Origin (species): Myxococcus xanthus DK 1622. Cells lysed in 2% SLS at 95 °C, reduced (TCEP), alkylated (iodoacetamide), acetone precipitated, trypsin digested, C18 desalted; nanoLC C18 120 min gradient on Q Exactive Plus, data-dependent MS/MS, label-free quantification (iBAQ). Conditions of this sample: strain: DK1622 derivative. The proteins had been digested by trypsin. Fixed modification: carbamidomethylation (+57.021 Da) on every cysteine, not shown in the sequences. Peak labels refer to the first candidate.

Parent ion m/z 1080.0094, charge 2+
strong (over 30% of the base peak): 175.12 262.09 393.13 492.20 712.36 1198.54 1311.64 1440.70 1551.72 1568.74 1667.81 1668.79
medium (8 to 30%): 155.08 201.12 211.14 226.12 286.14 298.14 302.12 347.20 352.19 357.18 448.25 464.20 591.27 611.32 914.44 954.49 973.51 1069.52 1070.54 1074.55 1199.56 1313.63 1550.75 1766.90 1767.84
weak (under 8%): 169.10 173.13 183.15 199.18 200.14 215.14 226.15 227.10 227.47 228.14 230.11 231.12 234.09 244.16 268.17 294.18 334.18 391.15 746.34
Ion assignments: {"175.12": "y1+", "200.14": "int VQ-CO", "215.14": "int IT", "228.14": "int VQ", "231.12": "int MV", "234.09": "a2+", "262.09": "b2+", "347.20": "y3+", "357.18": "int VQE", "391.15": "int CMV", "393.13": "b3+", "448.25": "y4+", "464.20": "a4+", "492.20": "b4+", "591.27": "b5+", "611.32": "y5+", "712.36": "y6+", "954.49": "y8+", "1069.52": "y9+", "1198.54": "y10+", "1311.64": "y11+", "1440.70": "y12+", "1550.75": "y13-H2O+", "1551.72": "y13-NH3+", "1568.74": "y13+", "1667.81": "y14+", "1766.90": "y15+"}
First choice: TCMVVQEIEDEITYTATR, probability 0.99
Molecular formula: C90H147N23O34S2 | Calculated monoisotopic mass: 2157.9922 Da | Mass error: +5.6 ppm | Intensity explained: 72% | Bond coverage: 14 of 17 | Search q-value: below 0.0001 | Source protein: HAD superfamily (Subfamily IG) hydrolase, 5'-nucleotidase (MXAN_3709, Q1D628) | Protein positions: 390-407 | Taxon: Myxococcus xanthus | Precursor neutral mass: 2158.004 Da | Order not fixed by the main ion series: T1-C2, E11-I12, A16-T17